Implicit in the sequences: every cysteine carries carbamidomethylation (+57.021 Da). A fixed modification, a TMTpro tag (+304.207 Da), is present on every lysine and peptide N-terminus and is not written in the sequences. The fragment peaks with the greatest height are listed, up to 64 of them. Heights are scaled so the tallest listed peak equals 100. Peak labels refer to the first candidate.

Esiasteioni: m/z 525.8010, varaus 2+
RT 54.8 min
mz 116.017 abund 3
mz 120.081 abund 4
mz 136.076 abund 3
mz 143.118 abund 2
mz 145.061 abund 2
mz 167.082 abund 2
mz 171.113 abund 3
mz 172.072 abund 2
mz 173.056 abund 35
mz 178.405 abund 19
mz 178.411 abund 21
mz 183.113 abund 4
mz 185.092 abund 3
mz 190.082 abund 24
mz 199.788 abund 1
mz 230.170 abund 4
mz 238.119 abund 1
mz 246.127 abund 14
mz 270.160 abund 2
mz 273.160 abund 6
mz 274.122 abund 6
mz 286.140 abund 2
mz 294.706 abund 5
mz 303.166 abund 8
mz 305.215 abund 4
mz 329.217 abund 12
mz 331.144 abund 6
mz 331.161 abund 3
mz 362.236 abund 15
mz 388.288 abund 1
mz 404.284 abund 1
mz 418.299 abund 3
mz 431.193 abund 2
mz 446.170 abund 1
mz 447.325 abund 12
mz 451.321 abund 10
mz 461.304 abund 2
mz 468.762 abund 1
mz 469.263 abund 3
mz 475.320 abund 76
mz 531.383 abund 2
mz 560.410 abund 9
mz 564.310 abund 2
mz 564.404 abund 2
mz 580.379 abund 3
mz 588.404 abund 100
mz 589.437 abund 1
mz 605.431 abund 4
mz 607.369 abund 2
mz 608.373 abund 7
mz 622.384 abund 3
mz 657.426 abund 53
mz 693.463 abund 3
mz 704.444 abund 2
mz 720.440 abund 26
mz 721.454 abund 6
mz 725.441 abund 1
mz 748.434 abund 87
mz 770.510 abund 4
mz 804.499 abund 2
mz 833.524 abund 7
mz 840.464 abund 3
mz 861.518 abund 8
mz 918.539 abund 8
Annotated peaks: 190.08 [y2 +GN], 303.17 [y3 +L], 362.24 [b1 +G], 475.32 [b2 +L], 588.40 [b3 +L], 748.43 [b4 +C], 861.52 [b5 +L], 918.54 [b6 +G], 172.07 [y2-H2O], 173.06 [y2-NH3], 286.14 [y3-NH3], 446.17 [y4-NH3], 447.33 [a2], 560.41 [a3], 720.44 [a4], 833.52 [a5], 143.12 [internal-LG-CO], 171.11 [internal-LG], 246.13 [internal-LC-CO], 274.12 [internal-LC], 331.14 [internal-CLG], 305.22 [tag ion]
Ranking:
1. GLLCLGN (confident, 99%)
Mods: only the fixed ones; Precursor error: +1.0 ppm; Matched intensity: 68%; Bonds covered: 6 of 6; Observed mass: 1049.587 Da; Termini: one end was not made by the enzyme; Stretches of unproven order: none

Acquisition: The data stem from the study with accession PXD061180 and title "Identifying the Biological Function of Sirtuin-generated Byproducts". Species of origin: Homo sapiens. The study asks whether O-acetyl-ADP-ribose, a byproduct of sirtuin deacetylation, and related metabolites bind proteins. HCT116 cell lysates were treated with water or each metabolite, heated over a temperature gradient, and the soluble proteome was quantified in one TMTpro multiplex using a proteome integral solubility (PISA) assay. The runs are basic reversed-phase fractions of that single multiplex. Recorded for this sample: strain: HCT116; material: cell lysate; extract: soluble fraction after 48-58 °C heat gradient; multiplexed treatments: water control, O-acetyl-ADP-ribose, ADP-ribose, nicotinamide, NAD, AMP (1 mM each). Proteins were digested with trypsin. Precursors were fragmented using HCD; instrument: Orbitrap Fusion Lumos.